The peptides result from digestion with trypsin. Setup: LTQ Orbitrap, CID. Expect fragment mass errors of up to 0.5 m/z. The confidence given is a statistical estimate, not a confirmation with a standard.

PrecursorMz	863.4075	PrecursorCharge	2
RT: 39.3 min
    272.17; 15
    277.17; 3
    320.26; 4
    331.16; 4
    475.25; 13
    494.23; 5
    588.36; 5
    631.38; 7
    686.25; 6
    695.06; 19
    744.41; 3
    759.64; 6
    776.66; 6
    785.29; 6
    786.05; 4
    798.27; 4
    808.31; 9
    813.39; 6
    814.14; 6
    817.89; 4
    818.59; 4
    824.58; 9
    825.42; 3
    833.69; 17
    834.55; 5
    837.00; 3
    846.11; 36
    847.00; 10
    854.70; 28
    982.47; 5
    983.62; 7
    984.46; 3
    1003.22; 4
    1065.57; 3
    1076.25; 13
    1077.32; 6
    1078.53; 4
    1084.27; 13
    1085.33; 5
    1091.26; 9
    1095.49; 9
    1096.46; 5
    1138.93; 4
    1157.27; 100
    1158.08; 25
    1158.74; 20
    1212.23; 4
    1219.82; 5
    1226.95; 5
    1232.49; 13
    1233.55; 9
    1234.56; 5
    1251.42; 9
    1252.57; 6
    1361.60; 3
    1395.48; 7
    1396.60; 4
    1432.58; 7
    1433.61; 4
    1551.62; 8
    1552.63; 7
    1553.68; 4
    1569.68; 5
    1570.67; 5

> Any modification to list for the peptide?
No modification to report.

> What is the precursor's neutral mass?
The expression (m/z − 1.00728) × 2 evaluates to 1724.800 Da.

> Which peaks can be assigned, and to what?
277.17 b2-NH3
475.25 y4
494.23 b4
631.38 b5
744.41 b6
785.29 y14++
813.39 b7-H2O
824.58 y7
825.42 y7 isotope
854.70 precursor-H2O++
982.47 y9
1065.57 b9
1095.49 y10
1096.46 y10 isotope
1232.49 y11
1251.42 b11
1252.57 b11 isotope
1361.60 y12
1432.58 y13
1433.61 y13 isotope
1551.62 b14
1569.68 y14
1570.67 y14 isotope

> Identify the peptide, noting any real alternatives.
RHAEHISAYGEGNER
Confidence: confident, 99%

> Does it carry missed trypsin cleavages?
1, C-terminal to R1.

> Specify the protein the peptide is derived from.
Glutamine synthetase (gs, A1IVX1, Pisum sativum), residues 276 to 290; the same sequence is also encoded elsewhere (other genes: 1).

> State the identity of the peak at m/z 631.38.
At m/z 631.38 the ion is b5, which denotes the first 5 residues (RHAEH), charge 1+.